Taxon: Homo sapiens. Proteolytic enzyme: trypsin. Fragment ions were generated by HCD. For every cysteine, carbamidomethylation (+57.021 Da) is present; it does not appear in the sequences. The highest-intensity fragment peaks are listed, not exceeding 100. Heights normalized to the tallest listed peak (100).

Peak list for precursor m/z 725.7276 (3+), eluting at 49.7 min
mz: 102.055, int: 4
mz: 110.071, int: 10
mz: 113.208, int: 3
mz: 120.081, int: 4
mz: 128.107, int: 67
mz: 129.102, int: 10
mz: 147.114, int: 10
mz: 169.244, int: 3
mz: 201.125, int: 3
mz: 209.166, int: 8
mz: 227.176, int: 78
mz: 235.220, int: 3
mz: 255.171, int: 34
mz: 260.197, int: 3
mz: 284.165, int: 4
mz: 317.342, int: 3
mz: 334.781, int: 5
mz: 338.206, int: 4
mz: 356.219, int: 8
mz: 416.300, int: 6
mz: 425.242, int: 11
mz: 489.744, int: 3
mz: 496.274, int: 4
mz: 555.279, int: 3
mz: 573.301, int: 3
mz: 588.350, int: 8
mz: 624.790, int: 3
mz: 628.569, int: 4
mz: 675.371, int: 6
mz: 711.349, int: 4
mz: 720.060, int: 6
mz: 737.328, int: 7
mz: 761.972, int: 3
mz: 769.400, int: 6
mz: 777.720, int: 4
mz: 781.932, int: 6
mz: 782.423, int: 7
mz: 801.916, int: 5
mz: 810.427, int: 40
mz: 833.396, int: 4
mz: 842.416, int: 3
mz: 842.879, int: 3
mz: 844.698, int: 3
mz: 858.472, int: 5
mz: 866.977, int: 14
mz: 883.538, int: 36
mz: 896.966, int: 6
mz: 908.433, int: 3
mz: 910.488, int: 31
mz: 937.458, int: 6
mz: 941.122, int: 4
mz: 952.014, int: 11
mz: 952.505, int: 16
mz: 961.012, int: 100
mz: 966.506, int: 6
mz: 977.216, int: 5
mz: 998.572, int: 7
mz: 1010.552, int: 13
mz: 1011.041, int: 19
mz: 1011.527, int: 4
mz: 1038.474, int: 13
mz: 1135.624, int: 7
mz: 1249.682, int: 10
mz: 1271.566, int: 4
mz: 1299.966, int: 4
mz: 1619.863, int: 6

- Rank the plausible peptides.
  [Acetyl]-LVTSIGDVVNHDPVVGDRLK
How sure: very strong

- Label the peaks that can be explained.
  imm. H at 110.071, a1 at 128.107, y1-H2O at 129.102, y1 at 147.114, internal VT at 201.125, a2 at 227.176, b2 at 255.171, y2 at 260.197, b3-H2O at 338.206, b3 at 356.219, y3 at 416.300, b4-H2O at 425.242, y5 at 588.350, parent-NH3+++ at 720.060, y14++ at 781.932, y15-NH3++ at 801.916, y15++ at 810.427, y16-NH3++ at 858.472, y16++ at 866.977, y8 at 883.538, y17++ at 910.488, y18-H2O++ at 952.014, y18-NH3++ at 952.505, y18++ at 961.012, y9 at 998.572, y19++ at 1010.552, y10 at 1135.624, y11 at 1249.682, y15 at 1619.863

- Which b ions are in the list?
  b2 and b3.

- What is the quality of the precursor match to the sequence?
  The calculated value is m/z 725.7305, and the resulting error is -3.9 ppm.

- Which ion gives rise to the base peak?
  mz=961.012; ion=y18++; description=the last 18 residues (TSIGDVVNHDPVVGDRLK), charge 2+